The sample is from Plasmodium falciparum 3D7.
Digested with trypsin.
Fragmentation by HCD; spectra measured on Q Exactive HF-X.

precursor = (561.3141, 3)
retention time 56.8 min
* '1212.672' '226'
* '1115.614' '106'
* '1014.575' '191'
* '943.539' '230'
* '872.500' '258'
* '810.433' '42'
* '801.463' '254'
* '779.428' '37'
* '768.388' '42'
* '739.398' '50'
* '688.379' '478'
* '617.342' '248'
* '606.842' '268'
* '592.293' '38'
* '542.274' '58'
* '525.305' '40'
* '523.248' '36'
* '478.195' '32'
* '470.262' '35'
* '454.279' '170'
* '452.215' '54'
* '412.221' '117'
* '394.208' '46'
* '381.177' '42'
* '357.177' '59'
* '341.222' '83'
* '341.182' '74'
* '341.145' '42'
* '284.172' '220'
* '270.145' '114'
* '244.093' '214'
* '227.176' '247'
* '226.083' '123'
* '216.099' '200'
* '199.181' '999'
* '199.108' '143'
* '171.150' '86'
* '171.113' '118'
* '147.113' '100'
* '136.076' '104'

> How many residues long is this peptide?
Residue count: 16.

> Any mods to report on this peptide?
No, none.

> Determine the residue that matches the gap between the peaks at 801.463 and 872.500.
The peaks are 71.037 apart, matching alanine (A) with residue mass 71.037.

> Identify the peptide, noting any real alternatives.
IINEPTAAAIAYGLHK, confident

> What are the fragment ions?
- 199.181: a2+
- 688.379: y6+
- 606.842: y12++
- 872.500: y8+
- 801.463: y7+
- 617.342: y5+
- 227.176: b2+
- 943.539: y9+
- 1212.672: y12+
- 284.172: y2+
- 244.093: int(NE)
- 216.099: int(NE-CO)
- 1014.575: y10+
- 454.279: y4+
- 199.108: int(PT)
- 226.083: int(NE-H2O)
- 171.113: int(GL)
- 412.221: int(PTAAA)
- 270.145: int(PTA)
- 1115.614: y11+
- 136.076: immonium Y
- 147.113: y1+
- 341.222: b3+
- 341.182: int(PTAA)
- 357.177: int(INE)
- 739.398: b7+
- 341.145: int(NEP)
- 810.433: b8+
- 525.305: int(PTAAAI)
- 470.262: b4+